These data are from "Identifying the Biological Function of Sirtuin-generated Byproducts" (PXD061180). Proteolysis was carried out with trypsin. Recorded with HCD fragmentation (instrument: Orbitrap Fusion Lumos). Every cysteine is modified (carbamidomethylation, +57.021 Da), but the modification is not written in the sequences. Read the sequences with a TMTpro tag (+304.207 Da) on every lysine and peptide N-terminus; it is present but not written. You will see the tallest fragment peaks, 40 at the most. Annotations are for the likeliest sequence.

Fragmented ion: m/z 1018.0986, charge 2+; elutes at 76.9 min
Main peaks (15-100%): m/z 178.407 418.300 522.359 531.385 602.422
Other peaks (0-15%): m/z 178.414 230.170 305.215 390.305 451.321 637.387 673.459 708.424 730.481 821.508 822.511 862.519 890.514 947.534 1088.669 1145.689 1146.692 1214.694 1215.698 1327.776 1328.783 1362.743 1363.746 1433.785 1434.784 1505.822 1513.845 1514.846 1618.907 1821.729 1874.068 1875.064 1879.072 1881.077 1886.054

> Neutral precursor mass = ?
2034.183 Da. Working: subtract the proton mass 1.00728 from the m/z, then multiply by 2.

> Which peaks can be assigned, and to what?
b1 at 418.300; y2 at 522.359; b3 at 602.422; b2 at 531.385; y1 at 451.321; b4 at 673.459; y4 at 708.424; y11 M+1 at 1363.746; y3 at 637.387; intact tag at 305.215; a1 at 390.305; y11 at 1362.743; y8 at 1088.669; b7 at 947.534; y9 M+1 at 1146.692; y9 at 1145.689; b5 at 730.481; b6 at 890.514; b11 M+1 at 1328.783; y5 at 821.508; a6 at 862.519; b10 at 1214.694; b11 at 1327.776; y12 at 1433.785; b13 at 1513.845

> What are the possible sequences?
LLAAGCGPGLLADAK, probability 99%

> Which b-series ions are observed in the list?
b1, b2, b3, b4, b5, b6, b7, b10, b11 and b13.

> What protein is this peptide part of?
Phagosome assembly factor 1 (PHAF1, Q9BSU1), residues 217 to 231.

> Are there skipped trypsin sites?
No missed cleavages.